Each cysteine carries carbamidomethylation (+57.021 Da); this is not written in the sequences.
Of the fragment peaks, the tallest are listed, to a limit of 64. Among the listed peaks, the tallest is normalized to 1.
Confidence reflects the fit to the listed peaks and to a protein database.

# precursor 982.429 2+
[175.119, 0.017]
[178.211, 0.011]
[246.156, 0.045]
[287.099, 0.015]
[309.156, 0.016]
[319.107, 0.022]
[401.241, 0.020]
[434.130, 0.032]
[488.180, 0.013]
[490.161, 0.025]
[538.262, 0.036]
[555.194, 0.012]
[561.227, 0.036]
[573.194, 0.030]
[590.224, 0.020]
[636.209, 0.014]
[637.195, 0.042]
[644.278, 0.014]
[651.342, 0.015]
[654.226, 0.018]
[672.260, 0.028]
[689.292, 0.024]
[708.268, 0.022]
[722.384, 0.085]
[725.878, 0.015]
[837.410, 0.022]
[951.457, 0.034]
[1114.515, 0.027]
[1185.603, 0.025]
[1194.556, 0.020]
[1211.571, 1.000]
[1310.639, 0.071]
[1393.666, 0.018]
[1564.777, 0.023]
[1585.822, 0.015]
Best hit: GYDGNM[Oxidation]VPYNDAIYEAR
Certainty: very strong, 99%
Close rivals: none found
Formula: C85H122N22O30S
Calculated mass: 1962.8418 Da
Matched intensity: 83%
Bond coverage: 10 of 16
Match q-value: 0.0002
Source protein: Hemolin (LOC113507179, A0A7E5WY89)
Position in protein: 2835-2851
Protein's organism: Trichoplusia ni
Order taken from the database: G1-M6, Y14-E15
Ions assigned: y1 175.119, y2 246.156, int DGN 287.099, int GNM[Oxidation] 319.107, b5-NH3 490.161, y4 538.262, int PYNDA 561.227, b6-CH4SO 590.224, b6-H2O 636.209, b6-NH3 637.195, y5 651.342, b7-CH4SO 689.292, y6 722.384, y7 837.410, y8 951.457, y9 1114.515, y10 1211.571, y11 1310.639, y12-CH4SO 1393.666

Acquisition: Organisms in this study: Spodoptera frugiperda and Trichoplusia ni. Proteogenomic resource study building genome assemblies and gene predictions for the insect cell lines Sf21 (Spodoptera frugiperda) and High Five (Trichoplusia ni). Deep proteomes of each cell line were acquired to validate predicted genes; there is no experimental treatment. The sample was digested using trypsin. Note that fragments of known charge are reported as if singly charged.